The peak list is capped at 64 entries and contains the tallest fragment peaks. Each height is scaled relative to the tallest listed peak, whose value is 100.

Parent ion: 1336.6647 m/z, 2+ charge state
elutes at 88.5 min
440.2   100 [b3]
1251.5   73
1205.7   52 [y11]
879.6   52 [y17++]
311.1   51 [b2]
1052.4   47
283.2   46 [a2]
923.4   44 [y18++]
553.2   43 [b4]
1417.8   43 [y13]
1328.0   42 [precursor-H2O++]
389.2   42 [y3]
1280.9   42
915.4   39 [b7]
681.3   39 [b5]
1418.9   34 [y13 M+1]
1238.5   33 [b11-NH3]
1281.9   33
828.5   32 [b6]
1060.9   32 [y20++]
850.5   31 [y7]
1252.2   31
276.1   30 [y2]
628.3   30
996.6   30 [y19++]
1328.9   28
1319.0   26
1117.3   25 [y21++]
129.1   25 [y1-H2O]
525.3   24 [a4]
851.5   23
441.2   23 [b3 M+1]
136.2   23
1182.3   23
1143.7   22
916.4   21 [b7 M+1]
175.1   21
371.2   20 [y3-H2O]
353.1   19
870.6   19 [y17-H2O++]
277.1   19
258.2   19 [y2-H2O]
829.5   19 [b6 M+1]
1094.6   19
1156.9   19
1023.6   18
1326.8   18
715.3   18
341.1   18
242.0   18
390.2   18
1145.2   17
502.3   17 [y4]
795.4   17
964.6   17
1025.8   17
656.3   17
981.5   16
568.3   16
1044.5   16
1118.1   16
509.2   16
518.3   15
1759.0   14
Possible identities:
  YFEIQFSPGGEPDGGKISNFLLEK, probability 99%
Mods: none
Intensity explained: 56%
Bond coverage: 12 of 23
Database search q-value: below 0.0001

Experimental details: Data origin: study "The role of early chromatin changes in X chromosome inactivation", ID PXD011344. The sample was sourced from Mus musculus. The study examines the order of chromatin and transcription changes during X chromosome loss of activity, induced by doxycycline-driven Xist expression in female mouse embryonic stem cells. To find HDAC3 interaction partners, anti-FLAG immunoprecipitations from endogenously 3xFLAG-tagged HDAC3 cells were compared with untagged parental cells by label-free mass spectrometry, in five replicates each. Conditions of this sample: strain: TX1072 female embryonic stem cell line or derived clone; material: embryonic stem cell nuclear extract; extract: anti-FLAG immunoprecipitation, on-bead digest. Enzyme used for proteolysis: trypsin. The fragmentation method was HCD, and the measurements were made on Orbitrap Fusion. MS2 resolution: low (0.5 m/z tolerance).